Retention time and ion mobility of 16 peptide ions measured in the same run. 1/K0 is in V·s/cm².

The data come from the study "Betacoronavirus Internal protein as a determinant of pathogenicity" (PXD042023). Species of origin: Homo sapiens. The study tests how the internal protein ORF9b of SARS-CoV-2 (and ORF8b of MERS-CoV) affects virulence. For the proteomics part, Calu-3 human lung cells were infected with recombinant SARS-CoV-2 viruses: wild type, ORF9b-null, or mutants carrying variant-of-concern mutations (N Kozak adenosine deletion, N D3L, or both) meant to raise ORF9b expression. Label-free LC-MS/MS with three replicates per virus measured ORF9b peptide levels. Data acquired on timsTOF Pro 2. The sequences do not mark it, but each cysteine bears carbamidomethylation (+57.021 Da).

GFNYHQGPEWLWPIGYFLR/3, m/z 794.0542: 55.3 min, 1/K0 0.898
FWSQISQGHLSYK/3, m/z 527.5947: 31.8 min, 1/K0 0.821
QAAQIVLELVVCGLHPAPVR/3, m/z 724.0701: 52.3 min, 1/K0 0.974
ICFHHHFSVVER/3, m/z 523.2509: 19.6 min, 1/K0 0.842
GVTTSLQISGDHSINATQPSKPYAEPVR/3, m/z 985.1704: 31.1 min, 1/K0 1.104
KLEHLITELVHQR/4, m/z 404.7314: 30.2 min, 1/K0 0.771
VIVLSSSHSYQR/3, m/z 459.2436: 18.7 min, 1/K0 0.790
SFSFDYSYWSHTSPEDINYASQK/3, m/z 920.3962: 43.7 min, 1/K0 1.018
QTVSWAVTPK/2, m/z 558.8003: 27.4 min, 1/K0 0.912
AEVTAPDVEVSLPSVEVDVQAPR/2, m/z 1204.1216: 46.5 min, 1/K0 1.299
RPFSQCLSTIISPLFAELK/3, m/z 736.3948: 52.0 min, 1/K0 0.905
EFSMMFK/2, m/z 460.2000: 36.5 min, 1/K0 0.775
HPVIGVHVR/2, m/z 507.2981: 13.4 min, 1/K0 0.857
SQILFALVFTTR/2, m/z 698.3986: 52.6 min, 1/K0 1.047
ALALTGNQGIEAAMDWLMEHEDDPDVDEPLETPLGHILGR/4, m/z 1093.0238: 56.8 min, 1/K0 1.158
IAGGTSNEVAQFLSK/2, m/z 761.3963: 37.8 min, 1/K0 1.019